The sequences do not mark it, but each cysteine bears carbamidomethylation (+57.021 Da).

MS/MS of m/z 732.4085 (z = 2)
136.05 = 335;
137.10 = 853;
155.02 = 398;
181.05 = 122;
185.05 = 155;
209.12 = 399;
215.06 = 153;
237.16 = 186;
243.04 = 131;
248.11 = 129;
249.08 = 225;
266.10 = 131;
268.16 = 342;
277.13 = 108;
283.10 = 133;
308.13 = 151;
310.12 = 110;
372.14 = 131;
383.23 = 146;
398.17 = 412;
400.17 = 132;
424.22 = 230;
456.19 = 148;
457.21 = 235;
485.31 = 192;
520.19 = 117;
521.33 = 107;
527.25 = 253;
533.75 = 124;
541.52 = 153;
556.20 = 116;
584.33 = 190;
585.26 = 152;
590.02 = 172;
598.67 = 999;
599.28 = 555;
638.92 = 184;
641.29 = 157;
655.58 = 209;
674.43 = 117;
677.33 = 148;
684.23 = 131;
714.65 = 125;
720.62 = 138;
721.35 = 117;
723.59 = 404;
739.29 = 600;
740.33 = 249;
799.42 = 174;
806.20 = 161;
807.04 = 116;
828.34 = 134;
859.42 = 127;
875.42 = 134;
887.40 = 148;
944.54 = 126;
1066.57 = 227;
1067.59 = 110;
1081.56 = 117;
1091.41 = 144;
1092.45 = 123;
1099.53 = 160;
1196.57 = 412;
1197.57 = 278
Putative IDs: {"PGQDIR[Label:13C(6)15N(4)]PIGHDIK[Label:13C(6)15N(2)]": "confident, 99%"}
Formula: C51[13C]12H104N14[15N]6O19
Monoisotopic mass: 1462.8011 Da
Precursor mass error: +0.9 ppm
Bonds covered: 7 of 12
Protein's organism: Homo sapiens
Neutral mass: 1462.802 Da
What each peak is: 598.67 -> b11++, 137.10 -> y1-H2O+ or b2-H2O+, 1196.57 -> b11+, 398.17 -> b4+, 723.59 -> parent-H2O++, 155.02 -> b2+ or y1+, 268.16 -> y2+, 1197.57 -> b11+ iso1, 1066.57 -> y9+, 655.58 -> y11++ or b12++, 677.33 -> b6+, 887.40 -> b8+, 383.23 -> y3+, 283.10 -> b3+, 266.10 -> b3-NH3+, 859.42 -> a8+, 944.54 -> b9+, 533.75 -> y9++, 1081.56 -> b10+, 520.19 -> y4+, 1067.59 -> y9+ iso1

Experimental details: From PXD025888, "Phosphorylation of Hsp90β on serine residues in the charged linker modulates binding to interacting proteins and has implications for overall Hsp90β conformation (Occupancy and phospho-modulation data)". Material from Homo sapiens was analysed. The data come from Orbitrap Fusion. Fragment masses are of low resolution, good to about 0.5 m/z.